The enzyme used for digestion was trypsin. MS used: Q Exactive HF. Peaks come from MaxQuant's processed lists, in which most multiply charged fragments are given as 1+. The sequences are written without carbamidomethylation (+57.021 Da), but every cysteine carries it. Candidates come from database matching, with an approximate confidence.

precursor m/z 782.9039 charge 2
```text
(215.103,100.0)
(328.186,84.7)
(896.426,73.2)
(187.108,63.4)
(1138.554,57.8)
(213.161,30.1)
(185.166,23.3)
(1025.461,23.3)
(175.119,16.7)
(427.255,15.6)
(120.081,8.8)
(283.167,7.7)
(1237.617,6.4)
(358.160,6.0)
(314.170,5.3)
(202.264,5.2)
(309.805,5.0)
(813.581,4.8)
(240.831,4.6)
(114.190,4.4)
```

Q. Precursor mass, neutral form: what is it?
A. Applying (m/z − 1.00728) × 2 yields 1563.793 Da.

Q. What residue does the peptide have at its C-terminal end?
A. The residue is arginine (R).

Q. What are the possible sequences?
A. {"DVLVLEPNSEFFR": "99%"}

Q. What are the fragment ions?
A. Imm-F = 120.081, y1 = 175.119, internal-VL-CO = 185.166, a2 = 187.108, internal-VL = 213.161, b2 = 215.103, b3 = 328.186, b4 = 427.255, y7 = 896.426, y8 = 1025.461, y9 = 1138.554, y10 = 1237.617

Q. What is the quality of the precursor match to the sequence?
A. From the calculated m/z, 782.9039, an error of 0.0 ppm follows.

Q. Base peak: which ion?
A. m/z 215.103 is assigned as b2, that is, the first 2 residues (DV), charge 1+.